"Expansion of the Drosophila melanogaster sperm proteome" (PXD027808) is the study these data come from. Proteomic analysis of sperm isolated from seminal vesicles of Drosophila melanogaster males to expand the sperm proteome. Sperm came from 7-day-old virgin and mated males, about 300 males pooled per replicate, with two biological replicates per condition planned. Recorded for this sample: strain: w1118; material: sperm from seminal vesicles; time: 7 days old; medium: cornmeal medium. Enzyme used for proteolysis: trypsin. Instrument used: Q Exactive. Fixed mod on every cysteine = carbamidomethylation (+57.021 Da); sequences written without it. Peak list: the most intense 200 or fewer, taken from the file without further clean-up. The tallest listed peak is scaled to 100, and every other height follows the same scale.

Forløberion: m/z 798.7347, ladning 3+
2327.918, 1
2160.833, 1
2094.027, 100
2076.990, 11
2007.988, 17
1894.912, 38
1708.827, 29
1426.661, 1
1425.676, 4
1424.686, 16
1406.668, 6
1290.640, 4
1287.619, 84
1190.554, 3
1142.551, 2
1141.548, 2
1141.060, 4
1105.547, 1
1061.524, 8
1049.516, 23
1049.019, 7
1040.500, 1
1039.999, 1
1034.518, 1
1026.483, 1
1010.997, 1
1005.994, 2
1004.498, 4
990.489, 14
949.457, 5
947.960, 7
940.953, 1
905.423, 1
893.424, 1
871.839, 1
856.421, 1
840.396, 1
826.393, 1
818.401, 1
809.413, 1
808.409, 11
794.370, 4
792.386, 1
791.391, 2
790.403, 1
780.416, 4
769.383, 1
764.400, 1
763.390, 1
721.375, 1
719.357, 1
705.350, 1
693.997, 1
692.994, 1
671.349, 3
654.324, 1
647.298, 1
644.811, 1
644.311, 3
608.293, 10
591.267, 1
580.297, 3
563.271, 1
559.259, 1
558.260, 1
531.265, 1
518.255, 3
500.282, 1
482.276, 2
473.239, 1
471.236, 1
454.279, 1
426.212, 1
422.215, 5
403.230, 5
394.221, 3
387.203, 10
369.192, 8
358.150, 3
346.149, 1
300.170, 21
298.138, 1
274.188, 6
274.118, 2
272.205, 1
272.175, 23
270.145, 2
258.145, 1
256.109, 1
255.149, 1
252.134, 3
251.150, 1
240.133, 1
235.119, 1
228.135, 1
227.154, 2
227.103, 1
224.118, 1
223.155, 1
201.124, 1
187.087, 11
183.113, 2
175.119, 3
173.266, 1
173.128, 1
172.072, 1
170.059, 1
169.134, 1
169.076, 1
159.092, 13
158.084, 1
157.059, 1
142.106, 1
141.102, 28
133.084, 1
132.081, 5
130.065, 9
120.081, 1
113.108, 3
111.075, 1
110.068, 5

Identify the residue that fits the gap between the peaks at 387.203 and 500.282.
It works out to 113.079, which fits leucine or isoleucine (L/I) (residue mass 113.084).

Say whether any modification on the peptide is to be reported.
Negative.

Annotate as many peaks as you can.
175.119 y1, 274.188 y2, 403.230 y3, 518.255 y4, 647.298 y5, 794.370 y6, 990.489 y8, 1061.524 y9, 531.265 y9(2+), 1287.619 y11, 644.311 y11(2+), 1424.686 y12, 769.383 y13(2+), 1708.827 y15, 1894.912 y16, 947.960 y16(2+), 2007.988 y17, 1004.498 y17(2+), 1141.060 y19(2+), 300.170 b2, 387.203 b3, 500.282 b4, 1406.668 y12-H2O, 369.192 b3-H2O, 482.276 b4-H2O, 840.396 b7-NH3, 272.175 a2, 172.072 internal GN, 173.128 internal SL-CO, 183.113 internal SL-H2O, 201.124 internal SL, 223.155 internal LH-CO, 227.103 internal PE, 228.135 internal NL, 235.119 internal HP, 251.150 internal LH, 256.109 internal WS-H2O, 274.118 internal WS, 298.138 internal PEA, 358.150 internal WGN, 422.215 internal GNLH, 471.236 internal LWGN, 473.239 internal PVFE, 120.081 imm F, 159.092 imm W, 644.811 y11(2+) iso1

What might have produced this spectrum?
LWSLWGNLHPEAPVFEDEVR (very high)

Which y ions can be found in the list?
y1, y2, y3, y4, y5, y6, y8, y9, y11, y12, y13, y15, y16, y17 and y19.